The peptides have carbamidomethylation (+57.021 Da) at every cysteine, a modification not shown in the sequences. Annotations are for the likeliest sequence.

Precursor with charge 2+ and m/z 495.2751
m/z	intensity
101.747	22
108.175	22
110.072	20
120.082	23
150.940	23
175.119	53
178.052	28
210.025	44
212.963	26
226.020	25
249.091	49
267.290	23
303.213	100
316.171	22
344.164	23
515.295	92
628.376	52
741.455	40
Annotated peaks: 175.119 = y1; 303.213 = y2; 515.295 = y4; 628.376 = y5; 741.455 = y6; 249.091 = b2; 344.164 = b3-H2O
Putative peptide: M(ox)TILPDKR (near certain)
Modified residues: oxidation on M1; Chemical formula: C42H76N12O13S; Precursor error: -1.9 ppm; Share of listed intensity explained: 59%; Bonds covered: 5 of 7; Precursor neutral mass: 988.536 Da

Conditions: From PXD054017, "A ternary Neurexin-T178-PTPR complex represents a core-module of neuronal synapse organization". Species listed for the study: Mus musculus and Rattus norvegicus. Sample conditions: genotype: T178B knockdown (shRNA); treatment: affinity purification with anti-PTPRS; method: Q Exactive HF-X, HCD top25. enzyme=trypsin.